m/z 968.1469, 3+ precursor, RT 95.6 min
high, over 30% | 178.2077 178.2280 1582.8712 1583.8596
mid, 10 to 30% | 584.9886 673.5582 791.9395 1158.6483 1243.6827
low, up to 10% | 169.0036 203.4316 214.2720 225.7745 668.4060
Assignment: QQADFDDLC(cam)NLPELTEGNLLK(gg)NLK - 45%; else QQADFDDLC(cam)NLPELTEGNLLKNLK(gg) - 10%
The peaks do not settle the modification site.
Neutral mass: 2901.419 Da
Fragment ions, taking the likeliest candidate: 791.9395: y13++ | 1243.6827: y10 | 1582.8712: y13

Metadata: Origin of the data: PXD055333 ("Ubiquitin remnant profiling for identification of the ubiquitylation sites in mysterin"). Species sampled: Homo sapiens. Recorded for this sample: strain: HEK293T; material: cells; genotype: mysterin RZ finger mutant (H4509A) overexpression; extract: K-ε-GG ubiquitin remnant peptide enrichment. Protease for the digest: trypsin. Run on Orbitrap Fusion Lumos, fragmented with HCD.